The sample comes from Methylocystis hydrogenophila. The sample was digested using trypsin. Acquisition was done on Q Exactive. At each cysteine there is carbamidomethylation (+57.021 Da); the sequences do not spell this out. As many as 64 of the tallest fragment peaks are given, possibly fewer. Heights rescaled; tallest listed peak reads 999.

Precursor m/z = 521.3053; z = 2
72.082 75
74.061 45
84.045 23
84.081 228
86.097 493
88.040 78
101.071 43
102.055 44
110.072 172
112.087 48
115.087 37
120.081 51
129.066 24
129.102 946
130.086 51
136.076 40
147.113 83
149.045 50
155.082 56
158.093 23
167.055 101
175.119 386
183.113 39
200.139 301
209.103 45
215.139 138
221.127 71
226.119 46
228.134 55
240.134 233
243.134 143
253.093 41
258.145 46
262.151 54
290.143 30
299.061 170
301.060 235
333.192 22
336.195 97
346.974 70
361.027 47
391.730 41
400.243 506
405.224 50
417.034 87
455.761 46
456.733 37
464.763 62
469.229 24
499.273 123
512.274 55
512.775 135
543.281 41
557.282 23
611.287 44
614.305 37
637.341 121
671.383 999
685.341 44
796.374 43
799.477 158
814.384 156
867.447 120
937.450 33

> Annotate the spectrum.
671.383 = y6, 400.243 = y7++, 86.097 = L/I immonium, 175.119 = y1, 84.081 = K-NH3 immonium, 799.477 = y7, 243.134 = b2, 215.139 = a2, 336.195 = y6++, 464.763 = y8++, 262.151 = y2, 112.087 = R-NH3 immonium, 455.761 = y8-H2O++, 102.055 = E immonium, 101.071 = Q immonium, 391.730 = y7-NH3++, 84.045 = E-H2O immonium, 158.093 = y1-NH3

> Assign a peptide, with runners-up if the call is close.
IEKPQAISR (confidence 0.98)

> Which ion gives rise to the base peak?
The signal at m/z 671.383 corresponds to y6, namely the last 6 residues (PQAISR), charge 1+.

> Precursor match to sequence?
Using the theoretical m/z of 521.3062, one obtains an error of -1.7 ppm.

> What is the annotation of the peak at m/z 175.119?
The ion at m/z 175.119 is y1, corresponding to the last residue (R), charge 1+.

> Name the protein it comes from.
Pyruvate kinase (pyk, A0A3G8M4A2, Methylocystis rosea), residues 218 to 226.